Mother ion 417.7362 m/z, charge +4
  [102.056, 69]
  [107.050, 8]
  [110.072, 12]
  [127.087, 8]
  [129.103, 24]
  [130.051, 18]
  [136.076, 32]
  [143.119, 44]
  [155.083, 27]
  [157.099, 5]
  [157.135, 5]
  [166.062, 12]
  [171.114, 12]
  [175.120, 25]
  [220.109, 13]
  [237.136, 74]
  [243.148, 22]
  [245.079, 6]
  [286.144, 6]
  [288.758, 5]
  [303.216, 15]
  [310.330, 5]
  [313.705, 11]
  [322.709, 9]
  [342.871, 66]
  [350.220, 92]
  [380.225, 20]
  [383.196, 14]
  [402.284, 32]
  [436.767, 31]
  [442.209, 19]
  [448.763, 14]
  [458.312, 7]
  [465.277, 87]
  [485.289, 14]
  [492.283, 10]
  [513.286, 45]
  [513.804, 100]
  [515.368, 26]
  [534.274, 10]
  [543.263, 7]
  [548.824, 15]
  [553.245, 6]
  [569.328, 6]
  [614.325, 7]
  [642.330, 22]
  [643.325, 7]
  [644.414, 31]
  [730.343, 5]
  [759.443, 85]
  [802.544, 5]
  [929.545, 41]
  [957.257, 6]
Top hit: VHIYEPGLDELVKR (99%)
Mods: none
Formula: C76H122N20O22
Error: +6.8 ppm
Share of listed intensity explained: 82%
Bond coverage: 12 of 13
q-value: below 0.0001
Observed mass: 1666.916 Da
Stretches of unproven order: V1-H2
Matched peaks: 175.120 (y(1)+ +R) | 303.216 (y(2)+ +K) | 402.284 (y(3)+ +V) | 515.368 (y(4)+ +L) | 644.414 (y(5)+ +E) | 322.709 (y(5)++) | 759.443 (y(6)+ +D) | 380.225 (y(6)++) | 436.767 (y(7)++ +L) | 929.545 (y(8)+ +G) | 465.277 (y(8)++) | 513.804 (y(9)++ +P) | 342.871 (y(9)+++) | 237.136 (b(2)+ +VH) | 350.220 (b(3)+ +I) | 513.286 (b(4)+ +Y) | 642.330 (b(5)+ +E) | 313.705 (y(5)-H2O++) | 569.328 (y(10)-H2O++) | 485.289 (a(4)+) | 127.087 (internal-PG-CO) | 143.119 (internal-GL-CO) | 155.083 (internal-PG) | 171.114 (internal-GL) | 245.079 (internal-DE) | 286.144 (internal-GLD) | 383.196 (internal-PGLD) | 543.263 (internal-HIYE) | 102.056 (imm E) | 110.072 (imm H) | 136.076 (imm Y)

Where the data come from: Experimental condition: material: cells; genotype: wild type; treatment: electron donor: methanol; dose: 20 mM; medium: sulfate basal medium with cobalt and vitamin B12; time: mid-exponential phase. Proteolysis: trypsin. The mass spectrometer used was Orbitrap Exploris 480, with HCD as the fragmentation method.